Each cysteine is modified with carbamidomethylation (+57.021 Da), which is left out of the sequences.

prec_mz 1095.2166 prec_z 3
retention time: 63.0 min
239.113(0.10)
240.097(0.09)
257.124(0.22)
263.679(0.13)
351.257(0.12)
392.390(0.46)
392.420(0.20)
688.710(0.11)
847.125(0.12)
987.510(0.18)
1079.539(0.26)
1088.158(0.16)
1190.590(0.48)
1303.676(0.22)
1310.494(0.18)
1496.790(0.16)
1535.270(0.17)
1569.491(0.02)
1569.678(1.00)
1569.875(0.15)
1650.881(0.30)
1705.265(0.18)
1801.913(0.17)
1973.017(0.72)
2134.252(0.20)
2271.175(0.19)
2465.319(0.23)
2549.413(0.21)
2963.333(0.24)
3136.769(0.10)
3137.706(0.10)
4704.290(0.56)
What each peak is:
* 239.113 = b2-H2O
* 240.097 = b2-NH3
* 257.124 = b2
* 987.510 = y18^2
* 1190.590 = y11
* 1303.676 = y12
* 1650.881 = y15
Sequences that fit:
1. QQPITDNAEVDVPPEPIHLSQEDIVSSAVR (60%)

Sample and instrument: Organism: Schistosoma mansoni. Experimental condition: material: esophageal fragment of adult worm; time: adult, 45 days after mouse infection. For digestion, trypsin was used. The instrument was Q Exactive HF.